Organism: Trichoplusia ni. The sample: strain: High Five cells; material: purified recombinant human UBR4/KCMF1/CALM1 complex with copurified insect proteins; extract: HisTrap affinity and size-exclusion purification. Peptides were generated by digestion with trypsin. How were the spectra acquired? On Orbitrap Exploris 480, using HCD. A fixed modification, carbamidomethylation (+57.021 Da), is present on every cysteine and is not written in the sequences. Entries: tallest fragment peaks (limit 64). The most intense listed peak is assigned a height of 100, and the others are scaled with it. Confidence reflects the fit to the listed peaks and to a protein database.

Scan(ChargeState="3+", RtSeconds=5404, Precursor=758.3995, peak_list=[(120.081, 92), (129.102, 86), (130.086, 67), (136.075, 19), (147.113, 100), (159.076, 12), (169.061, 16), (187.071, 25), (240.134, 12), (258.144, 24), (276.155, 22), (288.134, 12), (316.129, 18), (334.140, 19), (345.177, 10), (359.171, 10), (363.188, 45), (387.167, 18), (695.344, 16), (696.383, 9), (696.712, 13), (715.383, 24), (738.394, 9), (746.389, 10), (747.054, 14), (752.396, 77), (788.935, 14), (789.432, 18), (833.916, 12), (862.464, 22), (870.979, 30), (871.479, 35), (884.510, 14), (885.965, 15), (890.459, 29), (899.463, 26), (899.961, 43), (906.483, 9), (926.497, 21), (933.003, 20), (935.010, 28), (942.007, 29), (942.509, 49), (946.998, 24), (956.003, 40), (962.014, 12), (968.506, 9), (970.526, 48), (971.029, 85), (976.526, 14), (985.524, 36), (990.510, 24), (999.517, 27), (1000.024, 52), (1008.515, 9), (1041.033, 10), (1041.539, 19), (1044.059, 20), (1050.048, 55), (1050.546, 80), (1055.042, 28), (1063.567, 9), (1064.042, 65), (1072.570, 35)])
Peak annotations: imm. F 120.081, y(1)-H2O 129.102, y(1)-NH3 130.086, y(1) 147.113, a(2) 159.076, b(2)-H2O 169.061, b(2) 187.071, y(2)-H2O 258.144, y(2) 276.155, b(3)-H2O 316.129, b(3) 334.140, y(3)-H2O 345.177, y(3) 363.188, b(4)-H2O 387.167, b(11)²⁺ 695.344, y(18)³⁺ 715.383, prec-H2O³⁺ 752.396, y(13)-NH3²⁺ 788.935, y(13)-NH3²⁺ iso1 789.432, b(14)-H2O²⁺ 833.916, y(14)-NH3²⁺ 862.464, y(14)²⁺ 870.979, y(14)²⁺ iso1 871.479, y(8) 884.510, b(15)-H2O²⁺ 890.459, b(15)²⁺ 899.463, b(15)²⁺ iso1 899.961, y(15)-NH3²⁺ 926.497, y(15)²⁺ 935.010, b(16)-H2O²⁺ 946.998, b(16)²⁺ 956.003, y(16)-NH3²⁺ 962.014, y(16)²⁺ 970.526, y(16)²⁺ iso1 971.029, b(17)-H2O²⁺ 990.510, b(17)²⁺ 999.517, b(17)²⁺ iso1 1000.024, y(17)²⁺ 1044.059, b(18)-H2O²⁺ 1055.042, y(18)-H2O²⁺ 1063.567, b(18)²⁺ 1064.042, y(18)²⁺ 1072.570
Interpretation: EGFAQFNWRPRPPTLLSEK
Match probability: 0.99
Lower-ranked matches: none
Molecular formula: C105H157N29O28 | Calculated monoisotopic mass: 2272.1753 Da | Precursor error: +0.6 ppm | Bond coverage: 10 of 18 | Source protein: Eukaryotic translation initiation factor 3 subunit B (LOC113494682, A0A7E5VL21) | Taxon: Trichoplusia ni | Precursor neutral mass: 2272.177 Da